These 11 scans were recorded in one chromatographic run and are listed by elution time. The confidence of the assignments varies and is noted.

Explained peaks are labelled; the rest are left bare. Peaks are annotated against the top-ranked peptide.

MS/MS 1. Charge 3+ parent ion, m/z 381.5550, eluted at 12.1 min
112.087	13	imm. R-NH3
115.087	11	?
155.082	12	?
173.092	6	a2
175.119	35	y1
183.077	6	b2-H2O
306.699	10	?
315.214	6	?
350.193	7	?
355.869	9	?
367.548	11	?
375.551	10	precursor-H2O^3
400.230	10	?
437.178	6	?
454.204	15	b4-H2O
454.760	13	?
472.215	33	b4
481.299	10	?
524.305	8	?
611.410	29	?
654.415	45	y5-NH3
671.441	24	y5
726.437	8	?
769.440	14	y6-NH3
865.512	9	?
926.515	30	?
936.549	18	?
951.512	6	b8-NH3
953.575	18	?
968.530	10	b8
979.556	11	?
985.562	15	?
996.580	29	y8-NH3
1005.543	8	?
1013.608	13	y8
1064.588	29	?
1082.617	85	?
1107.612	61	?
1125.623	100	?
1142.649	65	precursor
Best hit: EARDIARRR [0.90]

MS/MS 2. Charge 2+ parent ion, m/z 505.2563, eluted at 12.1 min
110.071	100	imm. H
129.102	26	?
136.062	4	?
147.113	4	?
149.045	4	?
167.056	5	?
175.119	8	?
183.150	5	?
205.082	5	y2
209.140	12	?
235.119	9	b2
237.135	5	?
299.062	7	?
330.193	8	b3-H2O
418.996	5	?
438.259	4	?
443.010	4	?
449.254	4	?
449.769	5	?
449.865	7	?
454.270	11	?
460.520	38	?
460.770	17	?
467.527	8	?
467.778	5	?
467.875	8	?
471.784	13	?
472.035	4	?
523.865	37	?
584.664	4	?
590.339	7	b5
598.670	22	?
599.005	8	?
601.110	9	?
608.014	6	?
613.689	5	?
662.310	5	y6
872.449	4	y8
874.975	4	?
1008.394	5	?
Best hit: HPIKNTNDA [0.99]

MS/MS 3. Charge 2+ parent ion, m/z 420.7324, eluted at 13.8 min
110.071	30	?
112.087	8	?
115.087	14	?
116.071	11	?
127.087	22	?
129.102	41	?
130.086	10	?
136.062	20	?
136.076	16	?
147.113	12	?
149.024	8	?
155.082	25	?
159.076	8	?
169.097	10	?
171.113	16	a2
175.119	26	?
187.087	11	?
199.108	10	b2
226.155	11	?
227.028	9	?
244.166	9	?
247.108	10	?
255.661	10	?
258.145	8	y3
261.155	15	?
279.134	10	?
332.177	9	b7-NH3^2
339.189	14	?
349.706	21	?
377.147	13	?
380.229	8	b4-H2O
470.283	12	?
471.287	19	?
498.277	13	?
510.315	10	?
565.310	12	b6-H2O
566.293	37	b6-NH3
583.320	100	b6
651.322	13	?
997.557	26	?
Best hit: TPKAQGPAA [0.90]

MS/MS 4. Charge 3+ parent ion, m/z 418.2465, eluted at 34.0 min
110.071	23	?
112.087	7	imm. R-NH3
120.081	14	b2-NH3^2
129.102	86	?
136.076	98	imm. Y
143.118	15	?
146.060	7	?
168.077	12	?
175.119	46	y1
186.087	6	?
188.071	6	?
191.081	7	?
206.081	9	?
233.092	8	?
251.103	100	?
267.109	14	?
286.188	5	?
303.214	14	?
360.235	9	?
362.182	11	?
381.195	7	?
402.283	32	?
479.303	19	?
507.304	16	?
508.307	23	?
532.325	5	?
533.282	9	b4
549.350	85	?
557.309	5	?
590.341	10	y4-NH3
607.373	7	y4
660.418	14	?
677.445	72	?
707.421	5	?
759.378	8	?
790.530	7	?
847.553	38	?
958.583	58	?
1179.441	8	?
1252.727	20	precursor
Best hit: RVYNIYIRR [0.80] / something unlisted [0.20]
Probable second peptide in the scan: DYQGIKFVKR (3+, m/z 418.57): 303.214: y2; 402.283: y3; 549.350: y4; 677.445: y5; 790.530: y6; 847.553: y7

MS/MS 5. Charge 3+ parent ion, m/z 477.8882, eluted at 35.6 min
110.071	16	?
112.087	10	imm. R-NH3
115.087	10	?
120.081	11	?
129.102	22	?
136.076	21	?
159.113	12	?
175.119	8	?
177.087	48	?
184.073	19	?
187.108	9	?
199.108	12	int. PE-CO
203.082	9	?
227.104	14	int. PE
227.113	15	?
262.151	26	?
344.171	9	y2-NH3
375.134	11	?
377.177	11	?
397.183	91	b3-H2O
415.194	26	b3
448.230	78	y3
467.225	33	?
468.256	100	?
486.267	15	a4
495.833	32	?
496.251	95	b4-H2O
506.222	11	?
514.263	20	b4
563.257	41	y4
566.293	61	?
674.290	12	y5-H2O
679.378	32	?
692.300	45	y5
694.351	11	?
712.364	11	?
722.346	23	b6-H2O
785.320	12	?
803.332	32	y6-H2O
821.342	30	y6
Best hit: EERVPEEDSRW [0.99]

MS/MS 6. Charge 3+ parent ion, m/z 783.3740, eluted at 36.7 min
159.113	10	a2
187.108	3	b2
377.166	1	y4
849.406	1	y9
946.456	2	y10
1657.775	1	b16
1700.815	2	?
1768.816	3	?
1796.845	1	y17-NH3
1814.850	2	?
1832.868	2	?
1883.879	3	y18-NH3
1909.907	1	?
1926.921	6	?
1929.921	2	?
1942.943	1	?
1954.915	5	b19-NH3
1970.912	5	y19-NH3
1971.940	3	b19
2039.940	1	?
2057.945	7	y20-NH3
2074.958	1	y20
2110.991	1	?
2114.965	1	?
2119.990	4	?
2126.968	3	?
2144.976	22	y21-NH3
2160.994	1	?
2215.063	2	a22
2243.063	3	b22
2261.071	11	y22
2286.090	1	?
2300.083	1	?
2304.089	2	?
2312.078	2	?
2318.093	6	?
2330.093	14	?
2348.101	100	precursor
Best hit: SVSSSSYRRMFGGPGTASRPSSS [0.90]

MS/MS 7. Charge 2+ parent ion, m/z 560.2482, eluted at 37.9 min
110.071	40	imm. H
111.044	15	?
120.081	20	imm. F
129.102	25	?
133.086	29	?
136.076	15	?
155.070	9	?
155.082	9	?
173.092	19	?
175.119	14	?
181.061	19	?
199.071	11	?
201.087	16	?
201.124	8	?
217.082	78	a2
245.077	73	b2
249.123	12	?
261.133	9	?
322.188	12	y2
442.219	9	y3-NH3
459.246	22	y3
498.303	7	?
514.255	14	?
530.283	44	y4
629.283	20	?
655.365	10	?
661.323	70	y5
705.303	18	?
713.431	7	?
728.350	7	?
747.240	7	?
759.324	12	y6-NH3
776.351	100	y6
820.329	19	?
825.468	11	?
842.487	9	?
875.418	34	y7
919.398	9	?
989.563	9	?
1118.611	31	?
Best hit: DEVDMAHRF [0.99]

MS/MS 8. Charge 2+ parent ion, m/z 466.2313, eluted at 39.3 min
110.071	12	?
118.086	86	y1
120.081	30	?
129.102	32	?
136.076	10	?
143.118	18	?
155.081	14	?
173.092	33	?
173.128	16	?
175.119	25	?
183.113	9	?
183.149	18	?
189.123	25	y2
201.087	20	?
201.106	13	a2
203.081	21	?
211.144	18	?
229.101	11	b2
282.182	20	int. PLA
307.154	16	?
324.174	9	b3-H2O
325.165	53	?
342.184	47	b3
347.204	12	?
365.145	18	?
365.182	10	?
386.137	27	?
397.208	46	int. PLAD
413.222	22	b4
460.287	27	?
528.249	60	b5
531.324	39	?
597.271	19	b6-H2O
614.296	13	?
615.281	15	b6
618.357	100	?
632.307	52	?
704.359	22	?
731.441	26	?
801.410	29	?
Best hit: MPLADSQAV [0.99]

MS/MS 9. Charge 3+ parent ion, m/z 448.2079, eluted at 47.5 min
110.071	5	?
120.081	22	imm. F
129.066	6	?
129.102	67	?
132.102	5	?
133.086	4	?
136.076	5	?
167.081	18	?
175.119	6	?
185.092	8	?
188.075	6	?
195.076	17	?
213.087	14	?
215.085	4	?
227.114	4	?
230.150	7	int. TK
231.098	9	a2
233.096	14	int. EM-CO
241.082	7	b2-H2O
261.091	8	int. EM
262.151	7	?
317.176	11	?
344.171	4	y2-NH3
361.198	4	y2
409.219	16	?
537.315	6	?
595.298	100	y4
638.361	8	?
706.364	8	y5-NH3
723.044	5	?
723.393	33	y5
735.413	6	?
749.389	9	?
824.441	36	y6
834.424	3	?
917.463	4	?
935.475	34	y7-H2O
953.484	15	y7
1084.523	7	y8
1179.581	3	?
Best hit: EEMETKFSRW [0.99]

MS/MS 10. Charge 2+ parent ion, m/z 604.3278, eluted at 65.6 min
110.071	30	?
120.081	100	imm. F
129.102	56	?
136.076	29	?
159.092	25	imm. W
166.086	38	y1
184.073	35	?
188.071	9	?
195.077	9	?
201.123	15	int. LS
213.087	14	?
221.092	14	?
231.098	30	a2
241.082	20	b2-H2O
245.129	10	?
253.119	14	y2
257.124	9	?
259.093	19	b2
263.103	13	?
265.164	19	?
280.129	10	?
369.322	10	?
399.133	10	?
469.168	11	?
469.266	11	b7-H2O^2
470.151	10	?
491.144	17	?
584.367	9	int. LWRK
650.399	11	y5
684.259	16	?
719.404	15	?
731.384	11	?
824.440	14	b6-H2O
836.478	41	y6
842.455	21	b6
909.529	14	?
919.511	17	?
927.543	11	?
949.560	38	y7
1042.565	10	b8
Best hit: EELWRKLSF [0.99]

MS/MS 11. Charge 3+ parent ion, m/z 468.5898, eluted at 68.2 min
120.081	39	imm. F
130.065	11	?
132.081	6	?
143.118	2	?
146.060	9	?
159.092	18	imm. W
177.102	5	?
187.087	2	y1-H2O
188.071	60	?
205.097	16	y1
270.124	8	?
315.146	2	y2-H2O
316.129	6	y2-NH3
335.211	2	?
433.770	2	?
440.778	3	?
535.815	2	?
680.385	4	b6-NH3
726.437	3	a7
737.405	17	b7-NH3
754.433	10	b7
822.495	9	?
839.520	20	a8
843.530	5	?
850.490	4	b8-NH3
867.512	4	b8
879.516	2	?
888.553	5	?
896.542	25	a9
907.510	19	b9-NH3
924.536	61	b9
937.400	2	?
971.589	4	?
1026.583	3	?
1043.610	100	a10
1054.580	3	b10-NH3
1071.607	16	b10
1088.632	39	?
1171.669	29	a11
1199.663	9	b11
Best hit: AERRALGIGFQW [0.90]

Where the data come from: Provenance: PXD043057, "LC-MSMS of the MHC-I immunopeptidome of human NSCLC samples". Derived from Homo sapiens. The sample: material: lung tumor tissue; clinical group: non-small cell lung carcinoma; extract: MHC class I immunoprecipitation (W6/32), eluted peptides. Protease digestion: not performed. Data were collected on orbitrap.